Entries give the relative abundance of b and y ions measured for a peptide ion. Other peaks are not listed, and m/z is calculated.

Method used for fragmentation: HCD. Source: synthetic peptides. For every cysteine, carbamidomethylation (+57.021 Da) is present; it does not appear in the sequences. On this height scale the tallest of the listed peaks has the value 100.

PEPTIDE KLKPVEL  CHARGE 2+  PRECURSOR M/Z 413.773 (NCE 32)
(132.102;100) y1
(242.186;34) b2
(261.145;19) y2
(348.226;3) b6²⁺
(360.213;4) y3
(370.281;30) b3
(457.266;87) y4
(566.402;27) b5
(585.361;44) y5
(695.445;29) b6
(698.445;26) y6

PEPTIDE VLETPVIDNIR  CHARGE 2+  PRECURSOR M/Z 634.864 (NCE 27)
(175.119;1) y1
(213.160;41) b2
(342.202;16) b3
(402.246;4) y3
(413.743;31) y7²⁺
(443.250;16) b4
(464.267;13) y8²⁺
(517.273;8) y4
(585.330;1) y10²⁺
(630.357;10) y5
(729.425;5) y6
(826.478;100) y7
(927.526;28) y8
(1056.568;40) y9
(1169.652;2) y10

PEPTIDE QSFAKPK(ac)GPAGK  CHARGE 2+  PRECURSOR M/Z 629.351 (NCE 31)
(147.113;15) y1
(204.134;15) y2
(216.098;10) b2
(363.166;8) b3
(372.224;9) y4
(412.753;8) y8²⁺
(429.246;25) y5
(434.203;3) b4
(521.806;13) y10²⁺
(556.298;3) b11²⁺
(565.322;13) y11²⁺
(696.404;100) y7
(824.499;22) y8
(895.536;16) y9
(1042.604;16) y10
(1129.636;3) y11

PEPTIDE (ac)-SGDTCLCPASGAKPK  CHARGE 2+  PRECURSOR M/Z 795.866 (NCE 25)
(147.113;3) y1
(244.166;36) y2
(302.098;11) b3
(372.261;9) y3
(403.146;26) b4
(458.239;4) y9²⁺
(500.319;7) y5
(563.177;18) b5
(587.351;17) y6
(594.797;15) y11²⁺
(645.321;41) y12²⁺
(658.388;3) y7
(676.261;18) b6
(702.834;4) y13²⁺
(731.345;18) y14²⁺
(755.441;100) y8
(836.291;8) b7
(915.472;65) y9
(1028.556;29) y10
(1188.586;15) y11
(1219.472;3) b12
(1289.634;4) y12